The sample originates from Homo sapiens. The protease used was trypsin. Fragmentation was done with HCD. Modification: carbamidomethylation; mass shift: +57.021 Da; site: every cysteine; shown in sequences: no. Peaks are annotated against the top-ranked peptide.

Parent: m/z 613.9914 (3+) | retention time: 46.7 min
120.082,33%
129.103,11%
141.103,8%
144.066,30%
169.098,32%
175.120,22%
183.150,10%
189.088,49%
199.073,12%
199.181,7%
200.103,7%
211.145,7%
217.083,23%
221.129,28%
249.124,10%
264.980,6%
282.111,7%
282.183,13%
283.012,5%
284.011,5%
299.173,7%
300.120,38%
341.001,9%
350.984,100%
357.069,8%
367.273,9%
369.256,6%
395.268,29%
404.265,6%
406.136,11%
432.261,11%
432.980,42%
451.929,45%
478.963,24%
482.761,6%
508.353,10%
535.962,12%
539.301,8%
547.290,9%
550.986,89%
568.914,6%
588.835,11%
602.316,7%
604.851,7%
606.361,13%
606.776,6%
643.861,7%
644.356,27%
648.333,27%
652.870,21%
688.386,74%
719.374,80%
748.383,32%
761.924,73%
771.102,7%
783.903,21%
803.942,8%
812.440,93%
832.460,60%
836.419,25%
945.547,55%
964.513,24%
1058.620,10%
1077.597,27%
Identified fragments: y1 +R = 175.120, y3 +TK = 404.265, y5 +TT = 606.361, y7 +DD = 836.419, y8 +K = 964.513, y8^2+ = 482.761, y9 +L = 1077.597, y9^2+ = 539.301, y10^2+ +V = 588.835, y11^2+ +Q = 652.870, y12^2+ +A = 688.386, y13^2+ +F = 761.924, y14^2+ +T = 812.440, b2 +DT = 217.083, y11-H2O^2+ = 643.861, y11-NH3^2+ = 644.356, y14-NH3^2+ = 803.942, b2-H2O = 199.073, b3-H2O = 300.120, a2 = 189.088, internal AQV = 299.173, Imm-F = 120.082
ID: DTTFAQVLKDDTTTKR
Certainty: high, 99%
Modifications: none | Calculated monoisotopic mass: 1838.9374 Da | Error: +8.1 ppm | Share of listed intensity explained: 40% | Cleavages seen: 11 of 15 | Source protein: CCR4-NOT transcription complex subunit 9 (CNOT9, Q92600) | Observed mass: 1838.952 Da | Residues the ladder does not order: D1-T2, T14-K15